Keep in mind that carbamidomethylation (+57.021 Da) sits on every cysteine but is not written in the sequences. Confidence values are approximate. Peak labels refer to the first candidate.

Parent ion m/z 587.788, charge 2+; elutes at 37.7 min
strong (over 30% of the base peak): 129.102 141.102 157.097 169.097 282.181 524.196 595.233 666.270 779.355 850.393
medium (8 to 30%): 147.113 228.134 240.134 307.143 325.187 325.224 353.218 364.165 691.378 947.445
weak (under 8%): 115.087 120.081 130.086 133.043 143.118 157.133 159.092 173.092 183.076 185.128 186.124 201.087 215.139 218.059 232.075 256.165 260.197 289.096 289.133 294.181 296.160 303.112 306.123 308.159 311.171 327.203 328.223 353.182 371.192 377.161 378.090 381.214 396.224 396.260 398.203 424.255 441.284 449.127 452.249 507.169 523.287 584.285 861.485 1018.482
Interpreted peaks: a1 = 129.102 | int. AP = 169.097 | b1 = 157.097 | int. AP-CO = 141.102 | y6 = 666.270 | y7 = 779.355 | y8 = 850.393 | y5 = 595.233 | y4 = 524.196 | int. PAL = 282.181 | y3 = 364.165 | y9 = 947.445 | int. APAL = 353.218 | y2 = 307.143 | int. APA = 240.134 | b2 = 228.134 | y1 = 147.113 | b3 = 325.187 | immonium C(cam) = 133.043 | int. AL-CO = 157.133 | int. PALAA = 424.255 | int. AL = 185.128 | y1-NH3 = 130.086 | int. CGC = 378.090 | int. ALA = 256.165 | b4 = 396.224 | y10 = 1018.482 | y2-H2O = 289.133 | int. AAC = 303.112 | int. AC = 232.075 | int. ACG = 289.096 | int. ALAA = 327.203 | y4-NH3 = 507.169 | int. CG = 218.059 | int. PALAAC = 584.285 | int. ACGC = 449.127
Possible peptides:
  [+43.0058]-LAPALAACGCK - secure, 99%
Modifications: carbamylation on the N-terminus | Formula: C48H83N15O15S2 | Calculated monoisotopic mass: 1173.5634 Da | Intensity explained: 87% | Backbone bonds with an ion: 10 of 10 | Organism: Homo sapiens | Observed mass: 1173.561 Da

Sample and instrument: The sample analysed here came from Homo sapiens. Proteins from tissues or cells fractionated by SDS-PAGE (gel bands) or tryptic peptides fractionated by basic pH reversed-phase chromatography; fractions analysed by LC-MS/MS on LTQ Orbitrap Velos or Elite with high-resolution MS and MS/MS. Note that fragmentation was by HCD.